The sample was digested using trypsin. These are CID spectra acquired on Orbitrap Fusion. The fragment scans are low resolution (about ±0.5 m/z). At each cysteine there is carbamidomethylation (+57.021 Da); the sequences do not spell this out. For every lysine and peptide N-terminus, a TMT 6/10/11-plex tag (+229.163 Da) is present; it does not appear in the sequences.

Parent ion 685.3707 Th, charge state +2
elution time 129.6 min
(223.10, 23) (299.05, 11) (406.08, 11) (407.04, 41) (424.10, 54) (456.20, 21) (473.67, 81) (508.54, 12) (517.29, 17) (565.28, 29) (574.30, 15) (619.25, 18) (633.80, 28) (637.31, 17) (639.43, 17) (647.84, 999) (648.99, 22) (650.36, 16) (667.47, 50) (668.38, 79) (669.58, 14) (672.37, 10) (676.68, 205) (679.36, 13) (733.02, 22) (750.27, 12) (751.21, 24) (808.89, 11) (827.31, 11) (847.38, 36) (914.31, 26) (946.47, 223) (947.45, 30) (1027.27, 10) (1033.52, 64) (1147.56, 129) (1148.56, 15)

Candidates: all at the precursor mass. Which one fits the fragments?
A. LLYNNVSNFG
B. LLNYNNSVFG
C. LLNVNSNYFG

A = LLYNNVSNFG. How many b and y ions does each candidate match? 13 for A, 8 for B and 6 for C.

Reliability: 0.99
Peak identities: 223.10 = y2+; 424.10 = y4+; 751.21 = y7+; 914.31 = y8+; 456.20 = b2+; 847.38 = b5+; 946.47 = b6+; 1033.52 = b7+; 1147.56 = b8+; 407.04 = y4-NH3+; 947.45 = b6+ isotope; 1148.56 = b8+ isotope